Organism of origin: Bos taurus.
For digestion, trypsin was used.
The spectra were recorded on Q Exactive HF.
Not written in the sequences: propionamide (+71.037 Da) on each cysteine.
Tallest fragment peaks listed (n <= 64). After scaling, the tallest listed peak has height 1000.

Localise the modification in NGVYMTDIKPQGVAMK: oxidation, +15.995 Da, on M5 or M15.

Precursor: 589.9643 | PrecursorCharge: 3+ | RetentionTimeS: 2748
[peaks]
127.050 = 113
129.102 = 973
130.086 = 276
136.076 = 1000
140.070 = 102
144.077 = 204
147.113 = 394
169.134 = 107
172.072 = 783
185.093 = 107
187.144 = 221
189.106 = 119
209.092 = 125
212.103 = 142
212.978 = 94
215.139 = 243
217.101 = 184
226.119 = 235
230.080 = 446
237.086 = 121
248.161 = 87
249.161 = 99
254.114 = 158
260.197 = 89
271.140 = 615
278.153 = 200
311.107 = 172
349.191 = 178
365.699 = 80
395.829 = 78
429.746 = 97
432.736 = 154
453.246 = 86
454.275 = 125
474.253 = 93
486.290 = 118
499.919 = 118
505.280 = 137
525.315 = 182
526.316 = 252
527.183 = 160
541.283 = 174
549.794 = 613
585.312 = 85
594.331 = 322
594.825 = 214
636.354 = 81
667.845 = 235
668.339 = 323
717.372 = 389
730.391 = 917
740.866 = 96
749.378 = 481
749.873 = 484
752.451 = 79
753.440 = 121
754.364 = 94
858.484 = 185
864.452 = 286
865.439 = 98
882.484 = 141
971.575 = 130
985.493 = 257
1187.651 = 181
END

The modification is on M5: NGVYM[Oxidation]TDIKPQGVAMK. Putting the modification on M5 matches y2 at 278.153, y11++ at 594.331 and y7 at 730.391; putting it on M15 does not.

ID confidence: 99%
Labelled peaks: y1-H2O = 129.102 | y1-NH3 = 130.086 | Y immonium = 136.076 | a2 = 144.077 | y1 = 147.113 | b2 = 172.072 | int(PQ) = 226.119 | b3-NH3 = 254.114 | b3 = 271.140 | y2 = 278.153 | int(YM[Oxidation]) = 311.107 | y3 = 349.191 | y7++ = 365.699 | y8++ = 429.746 | int(PQGVA) = 453.246 | y9++ = 486.290 | y13+++ = 499.919 | y5 = 505.280 | int(YM[Oxidation]TD) = 527.183 | y11++ = 594.331 | y12++ = 667.845 | y13-CH4SO++ = 717.372 | y7 = 730.391 | y13-NH3++ = 740.866 | y13++ = 749.378 | y13++ isotope = 749.873 | y8 = 858.484 | y9 = 971.575 | y11 = 1187.651